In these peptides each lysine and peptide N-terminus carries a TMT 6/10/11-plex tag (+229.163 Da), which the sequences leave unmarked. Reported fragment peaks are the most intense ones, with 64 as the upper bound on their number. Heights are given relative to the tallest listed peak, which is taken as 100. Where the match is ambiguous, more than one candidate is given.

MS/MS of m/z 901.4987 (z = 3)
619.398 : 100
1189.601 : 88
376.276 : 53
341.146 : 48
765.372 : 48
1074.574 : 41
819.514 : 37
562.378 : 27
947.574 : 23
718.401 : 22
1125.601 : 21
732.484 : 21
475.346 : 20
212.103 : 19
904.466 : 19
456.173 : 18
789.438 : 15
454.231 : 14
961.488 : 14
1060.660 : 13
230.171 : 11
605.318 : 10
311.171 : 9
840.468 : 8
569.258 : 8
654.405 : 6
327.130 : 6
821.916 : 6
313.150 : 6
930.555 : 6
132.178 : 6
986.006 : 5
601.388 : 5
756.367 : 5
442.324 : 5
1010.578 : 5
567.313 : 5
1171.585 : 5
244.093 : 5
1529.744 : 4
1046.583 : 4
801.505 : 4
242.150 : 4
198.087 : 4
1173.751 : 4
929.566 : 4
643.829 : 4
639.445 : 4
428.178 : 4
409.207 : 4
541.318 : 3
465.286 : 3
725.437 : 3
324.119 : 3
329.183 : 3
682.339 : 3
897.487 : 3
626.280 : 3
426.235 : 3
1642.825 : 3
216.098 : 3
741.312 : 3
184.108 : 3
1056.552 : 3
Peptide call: DM(ox)LIADGIDPNELLQSLGSVK
Estimated confidence: 99%
PTMs: oxidation on M2
Calculated monoisotopic mass: 2701.4614 Da
Precursor error: +4.8 ppm
Bonds covered: 16 of 20
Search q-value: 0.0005
Peak annotations: 619.398 = y4, 1189.601 = b9, 376.276 = y1, 341.146 = PNE internal, 1074.574 = b8, 819.514 = y6, 562.378 = y3, 947.574 = y7, 718.401 = b4, 1125.601 = b9-64, 732.484 = y5, 475.346 = y2, 212.103 = PN internal, 904.466 = b6, 456.173 = DPNE internal, 789.438 = b5, 454.231 = PNEL internal, 961.488 = b7, 1060.660 = y8, 230.171 = intact tag, 605.318 = b3, 311.171 = LQS-18 internal, 840.468 = b6-64, 654.405 = b4-64, 327.130 = DPN internal, 930.555 = y7-17, 601.388 = y4-18, 1010.578 = b8-64, 567.313 = PNELL internal, 1171.585 = b9-18, 244.093 = NE internal, 1529.744 = b12, 1046.583 = a8, 801.505 = y6-18, 242.150 = LQ internal, 198.087 = QS-18 internal, 1173.751 = y9, 929.566 = y7-18, 541.318 = b3-64, 465.286 = y7-18(2+), 725.437 = b5-64, 329.183 = LQS internal, 897.487 = b7-64, 1642.825 = b13, 216.098 = QS internal, 184.108 = PN-28 internal, 1056.552 = b8-18

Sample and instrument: The protein sample was treated with trypsin for digestion. The data were collected using HCD fragmentation.